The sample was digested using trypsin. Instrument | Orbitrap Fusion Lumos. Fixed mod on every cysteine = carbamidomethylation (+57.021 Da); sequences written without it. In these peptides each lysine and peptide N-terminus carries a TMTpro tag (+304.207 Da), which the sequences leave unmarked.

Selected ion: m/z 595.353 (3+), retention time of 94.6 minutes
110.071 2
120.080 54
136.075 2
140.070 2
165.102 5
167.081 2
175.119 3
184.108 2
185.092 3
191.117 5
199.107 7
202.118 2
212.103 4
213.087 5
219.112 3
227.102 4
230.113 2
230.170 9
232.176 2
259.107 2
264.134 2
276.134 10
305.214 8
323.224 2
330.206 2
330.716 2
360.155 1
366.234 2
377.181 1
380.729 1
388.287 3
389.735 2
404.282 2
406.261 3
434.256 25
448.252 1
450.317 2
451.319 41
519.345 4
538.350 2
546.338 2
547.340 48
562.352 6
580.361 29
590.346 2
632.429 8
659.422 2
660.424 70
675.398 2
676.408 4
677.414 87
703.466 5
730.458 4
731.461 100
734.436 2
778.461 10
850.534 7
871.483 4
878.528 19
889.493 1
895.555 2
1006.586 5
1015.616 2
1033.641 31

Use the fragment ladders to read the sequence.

From precursor m/z 595.353 and charge 3+, the neutral mass comes to 1783.037 Da.

Start at 19.018 (water plus a proton) and follow the y series from the C-terminus:
y1 451.319: +432.301 = K(+304.21)
y2 580.361: +129.042 = E
y3 677.414: +97.053 = P
y4 778.461: +101.047 = T
Intact peptide (MH+) less the final y ion: 1005.58 = an unassigned stretch

b series, N-terminal end first, starting from the mass of a proton (1.007):
b1 434.256: +433.249 = E with the terminal +304.21
b2 547.340: +113.084 = L/I
b3 660.424: +113.084 = L/I
b4 731.461: +71.037 = A
b5 878.528: +147.067 = F
b6 1006.586: +128.058 = Q

Match: ELLAFQTPEK, calculated mass 1783.038 Da. Telling L from I takes more than these masses.

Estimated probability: 99%
Annotated peaks: b4 at 731.461 | y3 at 677.414 | b3 at 660.424 | F immonium at 120.080 | b2 at 547.340 | y1 at 451.319 | y2 at 580.361 | b1 at 434.256 | b5 at 878.528 | internal-FQ at 276.134 | y4 at 778.461 | intact tag at 305.214 | a3 at 632.429 | internal-TP at 199.107 | a5 at 850.534 | y2-H2O at 562.352 | internal-AF-CO at 191.117 | a4 at 703.466 | b6 at 1006.586 | a2 at 519.345 | internal-PE at 227.102 | internal-QT-H2O at 212.103 | a1 at 406.261 | internal-AF at 219.112 | internal-QT at 230.113 | y3-H2O++ at 330.206 | internal-QT-CO at 202.118 | y4++ at 389.735 | internal-FQT at 377.181 | y4-H2O++ at 380.729 | y5-NH3 at 889.493